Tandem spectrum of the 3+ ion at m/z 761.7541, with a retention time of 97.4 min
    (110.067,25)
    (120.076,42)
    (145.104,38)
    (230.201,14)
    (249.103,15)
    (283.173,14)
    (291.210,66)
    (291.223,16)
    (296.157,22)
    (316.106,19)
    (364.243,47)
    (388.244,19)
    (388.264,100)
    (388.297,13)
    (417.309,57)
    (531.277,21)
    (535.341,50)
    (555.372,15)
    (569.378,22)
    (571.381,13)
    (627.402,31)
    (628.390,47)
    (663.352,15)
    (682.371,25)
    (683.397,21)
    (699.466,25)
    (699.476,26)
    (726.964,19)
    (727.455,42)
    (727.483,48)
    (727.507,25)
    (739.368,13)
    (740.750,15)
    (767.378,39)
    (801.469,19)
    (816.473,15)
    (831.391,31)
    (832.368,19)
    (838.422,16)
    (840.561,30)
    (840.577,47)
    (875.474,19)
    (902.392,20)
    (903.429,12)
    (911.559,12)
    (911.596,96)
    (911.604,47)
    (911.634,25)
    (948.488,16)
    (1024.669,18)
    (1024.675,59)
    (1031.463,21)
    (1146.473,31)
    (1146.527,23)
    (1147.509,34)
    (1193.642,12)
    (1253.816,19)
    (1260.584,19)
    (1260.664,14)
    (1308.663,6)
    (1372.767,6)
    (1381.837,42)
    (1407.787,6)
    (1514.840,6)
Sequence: (itraq4)-K(itraq4)PGGVIALLDEAC(mmts)M(ox)FPK(itraq4) [99%]
Modified residues: an iTRAQ 4-plex tag on the N-terminus, an iTRAQ 4-plex tag on K1, methylthio (MMTS) blocking on C13, oxidation on M14 and an iTRAQ 4-plex tag on K17
Elemental formula: C94[13C]9H171N22[15N]3O26S3
Monoisotopic mass: 2282.2202 Da
Precursor error: +8.9 ppm
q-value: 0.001
Observed mass: 2282.240 Da
Residues whose order the peaks leave open: P2-G3, A12-C13
Peak annotations: 291.210 is y1, 364.243 is b5^2, 388.264 is y2, 417.309 is b1, 535.341 is y3, 569.378 is b9^2, 571.381 is b3, 628.390 is b4, 682.371 is y4, 699.476 is a5, 727.483 is b5, 840.561 is b6, 902.392 is y6, 911.596 is b7, 948.488 is b15^2, 1024.675 is b8, 1031.463 is y7, 1146.473 is y8, 1381.837 is b11

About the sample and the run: organism=Arabidopsis thaliana. Root membrane proteins were digested with trypsin, labelled with iTRAQ 4-plex and fractionated by SCX. LC-MS/MS ran on a Waters Q-TOF Premier (replicate 1) or an AB SCIEX TripleTOF 5600 (replicates 2 and 3). Recorded for this sample: material: root; fraction: SCX fraction 48. The sample was digested using trypsin. The instrument used was TripleTOF 5600.